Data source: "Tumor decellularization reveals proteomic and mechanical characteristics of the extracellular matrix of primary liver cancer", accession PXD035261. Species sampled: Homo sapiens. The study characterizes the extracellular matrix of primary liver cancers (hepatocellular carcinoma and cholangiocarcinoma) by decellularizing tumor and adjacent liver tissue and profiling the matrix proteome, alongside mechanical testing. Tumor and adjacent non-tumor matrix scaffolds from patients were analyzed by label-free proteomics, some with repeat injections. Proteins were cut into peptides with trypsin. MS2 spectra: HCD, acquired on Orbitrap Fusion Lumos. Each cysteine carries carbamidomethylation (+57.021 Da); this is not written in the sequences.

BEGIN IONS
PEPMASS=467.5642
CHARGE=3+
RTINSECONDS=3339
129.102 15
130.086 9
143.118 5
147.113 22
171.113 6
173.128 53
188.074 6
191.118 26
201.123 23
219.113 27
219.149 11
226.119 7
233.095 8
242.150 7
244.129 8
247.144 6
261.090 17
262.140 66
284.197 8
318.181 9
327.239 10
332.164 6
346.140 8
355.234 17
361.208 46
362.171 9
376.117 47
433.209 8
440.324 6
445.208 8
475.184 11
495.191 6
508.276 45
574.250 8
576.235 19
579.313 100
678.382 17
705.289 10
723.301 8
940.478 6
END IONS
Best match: TVMEN(deam)FVAFVDK 0.99
PTMs: deamidation on N5; Share of listed intensity explained: 88%; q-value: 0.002; Protein match: Albumin (ALB, P02769); Observed mass: 1399.671 Da
Annotated peaks:
y5 579.313
y2 262.140
a2 173.128
internal MEN(deam) 376.117
y3 361.208
y4 508.276
internal AF 219.113
internal AF-28 191.118
b2 201.123
y1 147.113
b5 576.235
y6 678.382
internal ME 261.090
y1-18 129.102
internal FV-28 219.149
internal VMEN(deam) 475.184
b6-18 705.289
internal N(deam)FV 362.171
y1-17 130.086
internal FVA 318.181
b6 723.301
internal ME-28 233.095
internal N(deam)FVA 433.209
y2-18 244.129
b3 332.164
y8 940.478
internal VA 171.113
internal FV 247.144
internal VA-28 143.118